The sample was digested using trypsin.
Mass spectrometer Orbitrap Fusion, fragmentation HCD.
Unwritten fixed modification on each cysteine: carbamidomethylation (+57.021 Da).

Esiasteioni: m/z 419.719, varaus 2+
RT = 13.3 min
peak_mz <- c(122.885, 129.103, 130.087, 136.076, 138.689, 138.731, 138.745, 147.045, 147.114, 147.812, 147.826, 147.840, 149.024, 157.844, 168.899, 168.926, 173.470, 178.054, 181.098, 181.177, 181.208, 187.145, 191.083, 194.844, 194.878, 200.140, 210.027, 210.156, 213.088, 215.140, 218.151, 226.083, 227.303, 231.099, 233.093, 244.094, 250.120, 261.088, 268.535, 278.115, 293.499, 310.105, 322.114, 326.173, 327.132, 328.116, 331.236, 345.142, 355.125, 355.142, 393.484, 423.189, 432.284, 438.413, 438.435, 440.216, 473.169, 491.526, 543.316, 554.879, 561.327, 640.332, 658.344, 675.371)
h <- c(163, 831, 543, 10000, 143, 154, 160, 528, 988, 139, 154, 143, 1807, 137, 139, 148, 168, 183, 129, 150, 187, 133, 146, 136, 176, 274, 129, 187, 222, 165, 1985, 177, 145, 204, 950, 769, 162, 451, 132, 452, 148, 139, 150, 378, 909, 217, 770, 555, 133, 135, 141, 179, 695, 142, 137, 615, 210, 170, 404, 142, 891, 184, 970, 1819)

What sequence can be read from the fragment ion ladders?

Converting the precursor at m/z 419.719 (2+) to neutral mass gives 837.423 Da.

Here is the y series, read from the C-terminus and starting from water plus a proton (19.018):
y1 147.114: +128.096 = K
y2 218.151: +71.037 = A
y3 331.236: +113.085 = L/I
y4 432.284: +101.048 = T
y5 561.327: +129.043 = E
y6 675.371: +114.044 = N
Taking the last y ion from MH+ leaves 163.06 = Y

Peptide matched to the spectrum: YNETIAK, computed mass 837.423 Da. The steps do not tell L from I, so the letters chosen there are not shown by the ladders.

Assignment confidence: 99%
Marked peaks:
- 136.08: imm(Y)
- 218.15: y2
- 675.37: y6
- 147.11: y1
- 658.34: y6-NH3
- 327.13: int NET-H2O
- 561.33: y5
- 129.10: y1-H2O
- 331.24: y3
- 244.09: int NE
- 432.28: y4
- 345.14: int NET
- 130.09: y1-NH3
- 278.12: b2
- 261.09: b2-NH3
- 543.32: y5-H2O
- 200.14: y2-H2O
- 213.09: int ET-H2O
- 231.10: int ET
- 226.08: int NE-H2O
- 215.14: int TI
- 250.12: a2
- 187.15: int TI-CO